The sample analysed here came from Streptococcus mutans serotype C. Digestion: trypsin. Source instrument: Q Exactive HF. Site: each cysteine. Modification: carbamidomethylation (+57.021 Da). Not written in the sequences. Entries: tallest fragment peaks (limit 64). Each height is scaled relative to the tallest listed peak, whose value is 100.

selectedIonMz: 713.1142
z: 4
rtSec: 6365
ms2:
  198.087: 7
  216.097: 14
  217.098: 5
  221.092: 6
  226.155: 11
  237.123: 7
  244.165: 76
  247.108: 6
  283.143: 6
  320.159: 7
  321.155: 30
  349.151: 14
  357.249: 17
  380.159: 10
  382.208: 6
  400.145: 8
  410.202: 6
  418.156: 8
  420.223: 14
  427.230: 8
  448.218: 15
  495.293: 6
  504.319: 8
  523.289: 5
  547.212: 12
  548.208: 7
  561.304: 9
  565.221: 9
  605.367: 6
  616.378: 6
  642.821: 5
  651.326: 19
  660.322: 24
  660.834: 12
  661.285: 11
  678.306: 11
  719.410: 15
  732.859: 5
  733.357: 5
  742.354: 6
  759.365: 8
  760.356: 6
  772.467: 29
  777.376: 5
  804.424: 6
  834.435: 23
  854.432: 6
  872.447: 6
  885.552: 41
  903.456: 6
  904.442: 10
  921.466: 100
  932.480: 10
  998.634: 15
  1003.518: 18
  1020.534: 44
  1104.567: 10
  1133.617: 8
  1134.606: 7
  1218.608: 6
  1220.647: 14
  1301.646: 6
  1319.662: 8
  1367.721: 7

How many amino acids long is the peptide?
The peptide is 26 residues long.

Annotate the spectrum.
244.165 y2, 357.249 y3, 504.319 y4, 605.367 y5, 719.410 y6, 834.435 y7, 921.466 y8, 1020.534 y9, 1133.617 y10, 1220.647 y11, 1367.721 y12, 349.151 b4, 448.218 b5, 561.304 b6, 804.424 b8, 932.480 b9, 1003.518 b10, 1104.567 b11, 1218.608 b12, 1319.662 b13, 226.155 y2-H2O, 903.456 y8-H2O, 904.442 y8-NH3, 1301.646 b13-H2O, 651.326 b13-H2O^2, 732.859 b14-H2O^2, 733.357 b14-NH3^2, 321.155 a4, 420.223 a5, 198.087 int(TN-H2O), 216.097 int(TN), 221.092 int(GY), 320.159 int(GYV), 418.156 int(SDNT)

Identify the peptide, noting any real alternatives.
* GAGYVLKDQATNTYFSLVSDNTFLPK, 0.99

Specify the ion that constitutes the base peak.
The peak at m/z 921.466 is assigned to y8, which represents the last 8 residues (SDNTFLPK), charge 1+.